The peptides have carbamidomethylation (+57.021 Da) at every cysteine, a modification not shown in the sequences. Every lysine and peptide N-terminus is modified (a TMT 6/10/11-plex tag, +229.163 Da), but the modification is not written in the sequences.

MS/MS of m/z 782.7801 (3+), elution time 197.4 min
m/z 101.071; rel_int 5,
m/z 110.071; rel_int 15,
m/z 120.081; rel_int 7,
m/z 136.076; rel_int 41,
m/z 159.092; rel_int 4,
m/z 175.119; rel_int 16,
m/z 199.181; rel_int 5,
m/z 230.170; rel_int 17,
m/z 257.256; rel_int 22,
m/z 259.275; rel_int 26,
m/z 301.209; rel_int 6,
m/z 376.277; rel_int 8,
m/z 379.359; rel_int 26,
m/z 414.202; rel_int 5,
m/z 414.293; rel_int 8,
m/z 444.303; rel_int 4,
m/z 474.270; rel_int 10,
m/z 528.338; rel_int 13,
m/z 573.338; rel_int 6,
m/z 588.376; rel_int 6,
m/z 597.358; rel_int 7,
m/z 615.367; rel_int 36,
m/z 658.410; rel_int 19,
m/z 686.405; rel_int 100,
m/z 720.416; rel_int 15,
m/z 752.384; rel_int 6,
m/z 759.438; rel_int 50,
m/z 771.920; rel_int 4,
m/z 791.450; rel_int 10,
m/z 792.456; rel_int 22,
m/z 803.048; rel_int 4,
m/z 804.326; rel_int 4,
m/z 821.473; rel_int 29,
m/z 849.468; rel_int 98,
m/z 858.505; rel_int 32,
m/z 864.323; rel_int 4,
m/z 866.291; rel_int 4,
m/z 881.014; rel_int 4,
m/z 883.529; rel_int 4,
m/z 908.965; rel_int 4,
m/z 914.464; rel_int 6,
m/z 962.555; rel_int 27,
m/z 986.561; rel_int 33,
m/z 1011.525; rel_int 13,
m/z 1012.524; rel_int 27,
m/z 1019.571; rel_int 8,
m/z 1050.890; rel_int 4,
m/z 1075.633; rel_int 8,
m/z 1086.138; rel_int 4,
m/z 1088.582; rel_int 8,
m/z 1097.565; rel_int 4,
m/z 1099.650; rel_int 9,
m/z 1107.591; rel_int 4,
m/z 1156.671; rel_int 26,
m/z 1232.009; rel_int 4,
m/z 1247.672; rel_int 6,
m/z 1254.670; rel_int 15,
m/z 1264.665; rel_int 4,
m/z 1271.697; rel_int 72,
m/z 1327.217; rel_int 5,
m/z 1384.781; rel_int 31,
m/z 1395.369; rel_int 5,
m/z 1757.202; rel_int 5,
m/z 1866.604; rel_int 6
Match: ALNSAYILN(+0.98)GLQVSVVGLER
ID confidence: 99%
Mods: deamidation on N9; Formula: C102[13C]4H177N26[15N]O32; Backbone bonds with an ion: 16 of 19; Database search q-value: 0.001; From protein: Coatomer subunit gamma (MGAL_10B001934, A0A8B6BSR2); Position in protein: 541-560; Protein's organism: Mytilus galloprovincialis; Neutral mass: 2345.318 Da
Assigned peaks:
101.071,imm Q
136.076,imm Y
175.119,y1
230.170,intact tag
301.209,b1
414.202,N(+0.98)GLQ internal
414.293,b2
474.270,y4
528.338,b3
573.338,y5
597.358,b4-H2O
615.367,b4
658.410,a5
686.405,b5
759.438,y7
821.473,a6
849.468,b6
858.505,y8
962.555,b7
986.561,y9
1075.633,b8
1099.650,y10
1156.671,y11
1254.670,y12-NH3
1271.697,y12
1384.781,y13

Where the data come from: Organism(s): Mytilus galloprovincialis. Sample details: run type: fraction series; material: gills; mixed conditions: control, solvent control (acetone) and TDCPP 10 µg/L at 7 and 28 days; extract: high pH reversed-phase peptide fraction; fraction: fraction 5. Digestion was done with trypsin. The data come from LTQ Orbitrap Elite.